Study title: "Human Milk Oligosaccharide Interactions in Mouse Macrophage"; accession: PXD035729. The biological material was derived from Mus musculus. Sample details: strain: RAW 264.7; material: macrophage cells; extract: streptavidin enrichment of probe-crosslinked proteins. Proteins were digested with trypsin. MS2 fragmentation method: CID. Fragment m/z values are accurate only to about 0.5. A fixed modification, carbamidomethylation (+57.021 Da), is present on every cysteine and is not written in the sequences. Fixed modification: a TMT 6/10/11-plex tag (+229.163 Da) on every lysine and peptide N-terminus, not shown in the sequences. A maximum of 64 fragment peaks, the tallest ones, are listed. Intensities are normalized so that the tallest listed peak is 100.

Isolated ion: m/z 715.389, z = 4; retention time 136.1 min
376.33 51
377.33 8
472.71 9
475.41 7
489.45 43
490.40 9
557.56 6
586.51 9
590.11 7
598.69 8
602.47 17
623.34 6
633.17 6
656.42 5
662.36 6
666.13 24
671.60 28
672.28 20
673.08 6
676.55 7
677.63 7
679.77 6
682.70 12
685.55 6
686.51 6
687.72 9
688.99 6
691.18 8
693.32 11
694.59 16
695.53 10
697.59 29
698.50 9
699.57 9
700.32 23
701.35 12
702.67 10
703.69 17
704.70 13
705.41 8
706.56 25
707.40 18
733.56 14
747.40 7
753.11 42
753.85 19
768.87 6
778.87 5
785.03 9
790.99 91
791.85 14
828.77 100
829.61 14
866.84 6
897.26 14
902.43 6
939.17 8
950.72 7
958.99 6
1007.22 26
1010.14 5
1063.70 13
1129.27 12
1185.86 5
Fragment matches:
376.33 y1
489.45 y2
602.47 y3
733.56 y4
703.69 b10++
753.85 b11++
1063.70 b16++
1129.27 b17++
753.11 b17+++
1185.86 b18++
790.99 b18+++
694.59 b10-H2O++
828.77 b19+++ or y5-H2O
1007.22 y15++ or b15++
377.33 y1 isotope
490.40 y2 isotope
Suggested sequence: IIRHPN[-17.0265]YNANTYNNDIMLIK
Estimated confidence: 35%
Other candidates: IIRHPNYN[-17.0265]ANTYNNDIMLIK 15%; IIRHPNYNAN[-17.0265]TYNNDIMLIK 15%; none of these 35%
Neutral mass: 2857.527 Da